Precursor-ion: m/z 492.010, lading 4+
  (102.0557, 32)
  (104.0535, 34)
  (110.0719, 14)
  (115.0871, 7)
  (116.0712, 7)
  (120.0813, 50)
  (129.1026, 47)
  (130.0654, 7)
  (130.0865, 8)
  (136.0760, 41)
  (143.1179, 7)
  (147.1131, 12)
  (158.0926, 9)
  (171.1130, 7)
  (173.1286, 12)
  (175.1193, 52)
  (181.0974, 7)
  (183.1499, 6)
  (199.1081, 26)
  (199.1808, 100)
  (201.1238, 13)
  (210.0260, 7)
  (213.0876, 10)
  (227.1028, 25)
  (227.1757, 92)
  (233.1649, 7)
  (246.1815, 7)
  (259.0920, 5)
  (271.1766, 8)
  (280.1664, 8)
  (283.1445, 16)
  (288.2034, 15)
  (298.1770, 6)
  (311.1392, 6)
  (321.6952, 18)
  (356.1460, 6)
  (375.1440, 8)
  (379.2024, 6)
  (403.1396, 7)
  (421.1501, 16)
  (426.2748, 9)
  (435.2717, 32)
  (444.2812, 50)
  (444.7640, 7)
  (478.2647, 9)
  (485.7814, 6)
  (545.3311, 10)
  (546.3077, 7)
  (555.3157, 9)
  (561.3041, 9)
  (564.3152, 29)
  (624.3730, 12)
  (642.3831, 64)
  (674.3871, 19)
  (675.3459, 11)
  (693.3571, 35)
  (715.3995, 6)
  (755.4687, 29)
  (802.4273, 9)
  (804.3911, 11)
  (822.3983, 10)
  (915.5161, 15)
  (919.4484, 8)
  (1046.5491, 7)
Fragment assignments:
  175.12 y1
  288.20 y2
  435.27 y3
  564.32 y4
  693.36 y5
  822.40 y6
  919.45 y7
  715.40 b6
  802.43 b7
  915.52 b8
  1046.55 b9
  158.09 y1-NH3
  271.18 y2-NH3
  546.31 y4-H2O
  675.35 y5-H2O
  804.39 y6-H2O
  356.15 int(PEE)
  102.06 imm. E
  104.05 imm. M
  120.08 imm. F
Candidate: KLKTEDSLMPEEEFLR (confidence 90%)
Monoisotopic mass: 1963.9925 Da
Backbone bonds with an ion: 10 of 15

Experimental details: Species: Homo sapiens. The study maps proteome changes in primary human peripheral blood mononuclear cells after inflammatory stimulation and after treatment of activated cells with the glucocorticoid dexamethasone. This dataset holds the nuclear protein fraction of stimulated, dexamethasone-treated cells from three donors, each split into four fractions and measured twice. The protease used was trypsin. How were the ions fragmented? By HCD.